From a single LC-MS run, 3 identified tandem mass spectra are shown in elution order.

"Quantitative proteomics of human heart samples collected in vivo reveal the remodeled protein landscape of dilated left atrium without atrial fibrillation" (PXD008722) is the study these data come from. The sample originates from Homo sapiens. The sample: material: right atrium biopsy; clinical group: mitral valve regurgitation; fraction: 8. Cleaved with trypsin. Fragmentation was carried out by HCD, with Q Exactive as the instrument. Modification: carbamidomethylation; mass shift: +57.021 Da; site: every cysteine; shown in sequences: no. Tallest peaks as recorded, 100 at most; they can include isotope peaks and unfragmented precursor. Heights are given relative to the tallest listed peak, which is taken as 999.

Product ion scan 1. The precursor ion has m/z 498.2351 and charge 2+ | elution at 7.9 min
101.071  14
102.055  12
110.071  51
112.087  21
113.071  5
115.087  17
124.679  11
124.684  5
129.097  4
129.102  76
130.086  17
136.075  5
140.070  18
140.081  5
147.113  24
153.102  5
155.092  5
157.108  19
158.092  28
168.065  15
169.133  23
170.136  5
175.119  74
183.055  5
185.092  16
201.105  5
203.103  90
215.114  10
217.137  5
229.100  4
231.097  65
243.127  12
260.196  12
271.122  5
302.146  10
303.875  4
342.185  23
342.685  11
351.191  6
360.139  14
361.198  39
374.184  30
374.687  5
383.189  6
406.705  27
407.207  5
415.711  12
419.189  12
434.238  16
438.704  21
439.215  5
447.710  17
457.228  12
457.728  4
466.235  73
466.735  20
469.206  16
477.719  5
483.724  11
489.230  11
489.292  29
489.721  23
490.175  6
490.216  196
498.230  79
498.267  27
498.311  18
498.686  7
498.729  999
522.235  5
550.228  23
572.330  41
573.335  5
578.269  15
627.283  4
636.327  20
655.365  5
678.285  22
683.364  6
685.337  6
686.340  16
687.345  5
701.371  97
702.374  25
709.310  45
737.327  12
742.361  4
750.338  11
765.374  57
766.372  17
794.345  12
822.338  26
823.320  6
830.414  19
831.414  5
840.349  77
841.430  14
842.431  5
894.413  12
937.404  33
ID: TEEM(ox)KWR - 0.99
Matched peaks: 175.119 y1 | 361.198 y2 | 489.292 y3 | 636.327 y4 | 765.374 y5 | 383.189 y5++ | 894.413 y6 | 447.710 y6++ | 231.097 b2 | 360.139 b3 | 157.108 y1-H2O | 158.092 y1-NH3 | 572.330 y4-CH4SO | 701.371 y5-CH4SO | 351.191 y5-CH4SO++ | 374.184 y5-H2O++ | 830.414 y6-CH4SO | 415.711 y6-CH4SO++ | 438.704 y6-H2O++ | 203.103 a2 | 466.235 p-CH4SO++ | 489.230 p-H2O++ | 489.721 p-NH3++ | 102.055 immonium E | 112.087 immonium R-NH3 | 374.687 y5-H2O++ iso1 | 466.735 p-CH4SO++ iso1 | 573.335 y4-CH4SO iso1 | 702.374 y5-CH4SO iso1 | 766.372 y5 iso1 | 831.414 y6-CH4SO iso1

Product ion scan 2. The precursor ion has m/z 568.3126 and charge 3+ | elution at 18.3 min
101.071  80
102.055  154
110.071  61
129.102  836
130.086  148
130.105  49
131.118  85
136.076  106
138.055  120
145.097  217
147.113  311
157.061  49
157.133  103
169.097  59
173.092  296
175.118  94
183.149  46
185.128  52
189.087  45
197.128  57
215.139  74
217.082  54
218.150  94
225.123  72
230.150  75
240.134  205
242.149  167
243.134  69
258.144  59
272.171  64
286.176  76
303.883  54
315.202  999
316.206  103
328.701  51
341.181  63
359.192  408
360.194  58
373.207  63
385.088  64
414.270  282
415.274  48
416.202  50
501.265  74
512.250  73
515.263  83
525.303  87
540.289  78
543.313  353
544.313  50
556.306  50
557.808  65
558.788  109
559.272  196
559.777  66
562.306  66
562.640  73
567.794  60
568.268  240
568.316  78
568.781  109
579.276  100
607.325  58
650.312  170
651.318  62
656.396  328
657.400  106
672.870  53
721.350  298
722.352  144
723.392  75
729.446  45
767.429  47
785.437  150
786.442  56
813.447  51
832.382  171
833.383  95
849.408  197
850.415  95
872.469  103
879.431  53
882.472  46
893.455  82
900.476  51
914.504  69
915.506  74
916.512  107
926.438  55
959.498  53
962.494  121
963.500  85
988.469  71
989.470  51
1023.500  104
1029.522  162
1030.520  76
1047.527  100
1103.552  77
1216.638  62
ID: EKTKLGSSSEIEVPAK - 0.99
Matched peaks: 147.113 y1 | 218.150 y2 | 315.202 y3 | 414.270 y4 | 543.313 y5 | 656.396 y6 | 328.701 y6++ | 785.437 y7 | 872.469 y8 | 959.498 y9 | 1103.552 y11 | 1216.638 y12 | 672.870 y13++ | 723.392 y14++ | 258.144 b2 | 359.192 b3 | 1047.527 b10 | 129.102 y1-H2O | 130.086 y1-NH3 | 525.303 y5-H2O | 767.429 y7-H2O | 240.134 b2-H2O | 341.181 b3-H2O | 813.447 b8-H2O | 900.476 b9-H2O | 1029.522 b10-H2O | 515.263 b10-H2O++ | 102.055 a1 | 230.150 a2 | 562.306 p-H2O+++ | 169.097 int(PA) | 189.087 int(SE-CO) | 197.128 int(VP) | 215.139 int(EI-CO) | 217.082 int(SE) | 225.123 int(EI-H2O) | 243.134 int(EI) | 130.105 y1-H2O iso1 | 316.206 y3 iso1 | 360.194 b3 iso1 | 415.274 y4 iso1 | 544.313 y5 iso1 | 562.640 p-H2O+++ iso1 | 657.400 y6 iso1 | 786.442 y7 iso1 | 1030.520 b10-H2O iso1
Another precursor seems to contribute: TAIQAAGYPDK, charge 2, m/z 567.79; its peaks: 173.092 b2 | 286.176 b3 | 556.306 b6 | 579.276 y5 | 650.312 y6 | 721.350 y7 | 849.408 y8 | 962.494 y9 | 988.469 b10

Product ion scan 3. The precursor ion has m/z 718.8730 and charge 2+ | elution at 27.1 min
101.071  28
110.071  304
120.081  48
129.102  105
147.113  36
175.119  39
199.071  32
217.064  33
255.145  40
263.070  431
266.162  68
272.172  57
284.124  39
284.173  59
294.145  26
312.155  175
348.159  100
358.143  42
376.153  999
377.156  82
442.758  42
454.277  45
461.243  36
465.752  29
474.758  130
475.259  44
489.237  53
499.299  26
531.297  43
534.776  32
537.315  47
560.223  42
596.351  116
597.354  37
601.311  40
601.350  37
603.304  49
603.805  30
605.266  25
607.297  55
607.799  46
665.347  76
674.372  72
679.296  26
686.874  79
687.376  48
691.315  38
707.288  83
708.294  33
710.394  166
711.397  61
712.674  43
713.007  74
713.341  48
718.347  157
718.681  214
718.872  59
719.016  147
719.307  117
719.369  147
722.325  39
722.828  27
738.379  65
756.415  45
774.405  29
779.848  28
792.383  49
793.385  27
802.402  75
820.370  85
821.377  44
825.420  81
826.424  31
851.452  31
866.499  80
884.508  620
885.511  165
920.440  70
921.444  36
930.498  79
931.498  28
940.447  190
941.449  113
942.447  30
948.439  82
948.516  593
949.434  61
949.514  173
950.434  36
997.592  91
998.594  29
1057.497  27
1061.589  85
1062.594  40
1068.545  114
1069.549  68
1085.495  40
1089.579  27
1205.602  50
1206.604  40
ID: M(ox)DLLPLHM(ox)GLHK - 0.99
Matched peaks: 147.113 y1 | 284.173 y2 | 454.277 y4 | 601.311 y5 | 738.379 y6 | 851.452 y7 | 948.516 y8 | 474.758 y8++ | 1061.589 y9 | 531.297 y9++ | 263.070 b2 | 376.153 b3 | 489.237 b4 | 129.102 y1-H2O | 266.162 y2-H2O | 537.315 y5-CH4SO | 674.372 y6-CH4SO | 884.508 y8-CH4SO | 442.758 y8-CH4SO++ | 997.592 y9-CH4SO | 499.299 y9-CH4SO++ | 199.071 b2-CH4SO | 312.155 b3-CH4SO | 358.143 b3-H2O | 1089.579 b10-CH4SO | 348.159 a3 | 461.243 a4 | 686.874 p-CH4SO++ | 718.872 p++ | 665.347 int(PLHM(ox)GL) | 110.071 immonium H | 377.156 b3 iso1 | 475.259 y8++ iso1 | 687.376 p-CH4SO++ iso1 | 885.511 y8-CH4SO iso1 | 949.514 y8 iso1 | 998.594 y9-CH4SO iso1 | 1062.594 y9 iso1